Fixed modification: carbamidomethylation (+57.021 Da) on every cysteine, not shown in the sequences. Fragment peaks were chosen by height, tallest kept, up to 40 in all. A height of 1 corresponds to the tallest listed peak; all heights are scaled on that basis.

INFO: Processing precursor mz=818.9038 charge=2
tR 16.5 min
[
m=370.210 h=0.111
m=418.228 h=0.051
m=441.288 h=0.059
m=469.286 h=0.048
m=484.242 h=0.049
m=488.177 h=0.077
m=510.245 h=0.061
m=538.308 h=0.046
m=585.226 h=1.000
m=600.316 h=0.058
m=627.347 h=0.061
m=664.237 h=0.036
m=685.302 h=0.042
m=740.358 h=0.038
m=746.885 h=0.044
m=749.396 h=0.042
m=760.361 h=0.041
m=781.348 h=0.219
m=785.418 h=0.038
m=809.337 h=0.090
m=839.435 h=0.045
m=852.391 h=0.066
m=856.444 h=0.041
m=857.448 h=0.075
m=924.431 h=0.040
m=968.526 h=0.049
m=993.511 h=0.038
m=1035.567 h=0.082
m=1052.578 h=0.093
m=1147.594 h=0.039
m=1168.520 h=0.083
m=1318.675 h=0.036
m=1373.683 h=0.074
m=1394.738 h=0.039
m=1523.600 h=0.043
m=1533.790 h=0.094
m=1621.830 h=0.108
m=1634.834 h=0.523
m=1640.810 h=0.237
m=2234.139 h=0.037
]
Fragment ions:
y4 488.177
y5 585.226
y7 781.348
y8 852.391
y12 1168.520
b4 370.210
b5 469.286
b7 627.347
b9 785.418
b10 856.444
b12 1052.578
y16-H2O++ 760.361
b10-NH3 839.435
b12-NH3 1035.567
Best match: VQAAVGTSAAPVPSDNH[Oxidation]
Match confidence: 0.25
Runners-up: VQAAVGTSAAPVP[Oxidation]SDNH [0.15]
Same sequence; the site is what is uncertain.
Observed mass: 1635.793 Da

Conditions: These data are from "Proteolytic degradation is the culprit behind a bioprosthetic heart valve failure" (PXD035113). The origin of the sample is Homo sapiens. The enzyme used for digestion was trypsin. Instrument for these spectra: maXis.